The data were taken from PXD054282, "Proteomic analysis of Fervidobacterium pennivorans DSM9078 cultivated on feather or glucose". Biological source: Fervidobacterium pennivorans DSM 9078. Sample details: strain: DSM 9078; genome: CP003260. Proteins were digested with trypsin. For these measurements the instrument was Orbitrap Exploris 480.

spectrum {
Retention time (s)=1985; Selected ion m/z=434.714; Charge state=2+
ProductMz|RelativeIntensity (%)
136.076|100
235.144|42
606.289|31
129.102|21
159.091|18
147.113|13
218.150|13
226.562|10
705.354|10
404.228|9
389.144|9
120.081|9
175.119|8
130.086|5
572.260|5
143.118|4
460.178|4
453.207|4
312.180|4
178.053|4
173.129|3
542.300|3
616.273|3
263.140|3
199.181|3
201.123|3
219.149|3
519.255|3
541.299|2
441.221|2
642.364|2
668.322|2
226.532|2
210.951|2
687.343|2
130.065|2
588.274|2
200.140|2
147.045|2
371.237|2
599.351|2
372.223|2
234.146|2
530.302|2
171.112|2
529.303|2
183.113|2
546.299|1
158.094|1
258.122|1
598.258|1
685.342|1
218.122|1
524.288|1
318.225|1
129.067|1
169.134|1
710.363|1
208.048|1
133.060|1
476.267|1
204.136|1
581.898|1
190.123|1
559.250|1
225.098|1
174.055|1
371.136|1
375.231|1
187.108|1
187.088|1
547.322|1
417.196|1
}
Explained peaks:
ion	m/z
y_1-18	129.102
y_1-17	130.086
imm. Y	136.076
y_1	147.113
imm. W	159.091
int. VS	187.108
y_2-18	200.140
y_2-17	201.123
y_2	218.150
a_2	235.144
int. WA	258.122
b_2	263.140
int. SDW-18	371.136
int. SDW	389.144
y_3	404.228
y_4	519.255
y_5-18	588.274
y_5	606.289
y_6-18	687.343
y_6	705.354
Potential peptides:
#1 YVSDWAK - confident
Formula: C41H57N9O12
Matched intensity: 69%
From protein: Endoglucanase (Ferpe_1841, H9UEE9)
Location: 281-287
Residues whose order the peaks leave open: none